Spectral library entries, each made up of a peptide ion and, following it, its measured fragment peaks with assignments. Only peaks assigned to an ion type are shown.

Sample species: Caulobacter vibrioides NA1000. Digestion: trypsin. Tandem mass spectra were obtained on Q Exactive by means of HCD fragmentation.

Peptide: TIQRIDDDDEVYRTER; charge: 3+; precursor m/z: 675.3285
m=175.118;h=849 y1
m=187.143;h=492 a2
m=215.138;h=100 b2
m=405.209;h=93 y3
m=412.223;h=425 y6++
m=476.745;h=999 y7++
m=534.258;h=854 y8++
m=544.283;h=77 y4-NH3
m=591.772;h=474 y9++
m=649.285;h=426 y10++
m=669.320;h=88 prec-H2O+++
m=669.656;h=192 prec-NH3+++
m=706.800;h=109 y11++
m=707.349;h=378 y5-NH3
m=727.404;h=192 b6
m=763.340;h=196 y12++
m=842.432;h=372 b7
m=925.428;h=187 b15++
m=957.462;h=463 b8
m=1072.486;h=630 b9
m=1201.529;h=221 b10
Chance of being right: 99%

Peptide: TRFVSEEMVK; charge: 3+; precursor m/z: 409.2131
m=102.055;h=586 immonium E
m=104.053;h=250 immonium M
m=112.087;h=55 immonium R-NH3
m=120.081;h=999 immonium F
m=129.102;h=667 y1-H2O
m=130.086;h=448 y1-NH3
m=147.112;h=811 y1
m=189.087;h=203 internal-SE-CO
m=199.071;h=144 internal-SE-H2O
m=217.081;h=274 internal-SE
m=228.170;h=56 y2-H2O
m=233.095;h=57 internal-EM-CO
m=240.146;h=60 b2-H2O
m=241.129;h=508 b2-NH3
m=246.180;h=441 y2
m=258.156;h=837 b2
m=259.092;h=123 internal-EE
m=261.090;h=145 internal-EM
m=296.165;h=137 b5++
m=328.112;h=78 internal-SEE-H2O
m=346.123;h=283 internal-SEE
m=372.120;h=77 internal-EEM-H2O
m=377.224;h=514 y3
m=390.131;h=86 internal-EEM
m=405.223;h=980 b3
m=476.297;h=417 a4
m=477.162;h=100 internal-SEEM
m=488.252;h=205 y4-H2O
m=504.292;h=632 b4
m=506.262;h=409 y4
m=563.327;h=51 a5
m=591.325;h=210 b5
m=617.294;h=139 y5-H2O
m=635.306;h=272 y5
m=692.370;h=54 a6
m=704.326;h=108 y6-H2O
m=720.360;h=122 b6
m=722.338;h=424 y6
Chance of being right: 99%

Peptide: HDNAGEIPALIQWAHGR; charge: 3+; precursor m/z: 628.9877
m=175.118;h=607 y1
m=253.092;h=208 b2
m=258.108;h=139 internal-AGE
m=282.181;h=174 internal-IPA
m=440.239;h=240 y4
m=482.265;h=216 y8-NH3++
m=624.239;h=320 b6
m=626.315;h=746 y5
m=737.323;h=999 b7
m=754.376;h=966 y6
m=867.453;h=277 y7
m=905.409;h=343 b9
m=1018.498;h=249 b10
m=1148.630;h=357 y10
Chance of being right: 99%